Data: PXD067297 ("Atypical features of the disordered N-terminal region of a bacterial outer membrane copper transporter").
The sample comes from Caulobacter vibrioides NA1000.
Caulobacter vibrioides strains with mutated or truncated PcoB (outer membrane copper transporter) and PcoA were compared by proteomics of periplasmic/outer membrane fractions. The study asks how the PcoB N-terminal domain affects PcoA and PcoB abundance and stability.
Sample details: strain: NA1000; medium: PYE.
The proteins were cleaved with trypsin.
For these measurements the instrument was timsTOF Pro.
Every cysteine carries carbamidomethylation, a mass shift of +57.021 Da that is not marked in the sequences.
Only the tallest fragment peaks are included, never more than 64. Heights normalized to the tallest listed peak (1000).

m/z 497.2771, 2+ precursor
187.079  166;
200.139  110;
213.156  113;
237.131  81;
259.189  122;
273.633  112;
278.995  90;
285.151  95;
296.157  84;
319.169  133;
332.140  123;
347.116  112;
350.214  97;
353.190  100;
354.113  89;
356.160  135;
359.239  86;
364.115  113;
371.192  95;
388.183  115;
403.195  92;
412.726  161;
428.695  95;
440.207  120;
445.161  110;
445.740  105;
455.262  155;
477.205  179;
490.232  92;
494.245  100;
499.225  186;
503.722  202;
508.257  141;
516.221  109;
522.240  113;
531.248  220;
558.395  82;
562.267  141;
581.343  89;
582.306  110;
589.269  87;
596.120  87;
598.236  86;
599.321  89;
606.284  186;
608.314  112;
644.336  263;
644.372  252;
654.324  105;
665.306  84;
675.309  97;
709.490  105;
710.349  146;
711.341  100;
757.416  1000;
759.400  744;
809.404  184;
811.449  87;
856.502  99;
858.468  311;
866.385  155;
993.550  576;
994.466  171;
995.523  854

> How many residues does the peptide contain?
It contains 9 residues.

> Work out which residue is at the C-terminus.
R = arginine.

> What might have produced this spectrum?
HVLLPDGSR
Match confidence: 99%
Close rivals: nothing close

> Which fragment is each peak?
y7 at 757.42, y6 at 644.34, y5 at 531.25, y3 at 319.17, b3 at 350.21, b2 at 237.13

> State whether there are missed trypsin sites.
Count: 0.

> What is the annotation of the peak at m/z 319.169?
Identity of m/z 319.169: y3 - the last 3 residues (GSR), charge 1+.